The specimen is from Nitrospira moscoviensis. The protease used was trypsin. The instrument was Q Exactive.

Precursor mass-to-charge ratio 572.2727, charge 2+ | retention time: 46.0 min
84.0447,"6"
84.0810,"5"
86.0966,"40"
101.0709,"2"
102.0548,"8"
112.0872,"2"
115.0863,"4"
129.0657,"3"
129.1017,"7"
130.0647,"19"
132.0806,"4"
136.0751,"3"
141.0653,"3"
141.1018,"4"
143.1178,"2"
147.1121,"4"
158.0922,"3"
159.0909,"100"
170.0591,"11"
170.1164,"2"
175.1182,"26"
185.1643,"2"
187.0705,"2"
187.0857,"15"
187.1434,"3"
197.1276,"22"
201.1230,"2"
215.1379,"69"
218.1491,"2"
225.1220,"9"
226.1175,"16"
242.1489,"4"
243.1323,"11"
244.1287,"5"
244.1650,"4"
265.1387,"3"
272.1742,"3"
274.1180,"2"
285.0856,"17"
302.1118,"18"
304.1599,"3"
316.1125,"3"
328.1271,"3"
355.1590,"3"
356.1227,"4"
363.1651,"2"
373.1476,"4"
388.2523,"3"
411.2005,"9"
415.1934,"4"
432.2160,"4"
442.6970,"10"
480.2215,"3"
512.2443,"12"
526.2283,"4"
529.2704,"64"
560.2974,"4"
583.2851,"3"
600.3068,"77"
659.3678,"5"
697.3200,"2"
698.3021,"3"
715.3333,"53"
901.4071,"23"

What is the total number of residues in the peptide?
9 residues.

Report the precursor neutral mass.
Evaluating 2 × (m/z − 1.00728) gives 1142.531 Da.

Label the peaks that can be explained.
175.1182 is y1 +R, 304.1599 is y2 +E, 432.2160 is y3 +Q, 529.2704 is y4 +P, 265.1387 is y4^2+, 600.3068 is y5 +A, 715.3333 is y6 +D, 901.4071 is y7 +W, 243.1323 is b2 +EL, 158.0922 is y1-NH3, 415.1934 is y3-NH3, 512.2443 is y4-NH3, 583.2851 is y5-NH3, 697.3200 is y6-H2O, 698.3021 is y6-NH3, 442.6970 is y7-NH3^2+, 225.1220 is b2-H2O, 411.2005 is b3-H2O, 526.2283 is b4-H2O, 102.0548 is a1, 215.1379 is a2, 187.0705 is int DA, 226.1175 is int PQ, 274.1180 is int WD-CO, 302.1118 is int WD, 355.1590 is int PQE, 373.1476 is int WDA, 84.0447 is imm(E-H2O), 86.0966 is imm(L/I), 101.0709 is imm(Q), 112.0872 is imm(R-NH3), 159.0909 is imm(W)

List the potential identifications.
ELWDAPQER
Chance of being right: 0.99

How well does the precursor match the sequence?
Theoretical m/z = 572.2751, thus error = -4.2 ppm.

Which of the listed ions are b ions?
b2.

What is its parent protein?
Light-independent protochlorophyllide reductase subunit B-like C-terminal domain-containing protein (NITMOv2_0362, A0A0K2G763), residues 196 to 204.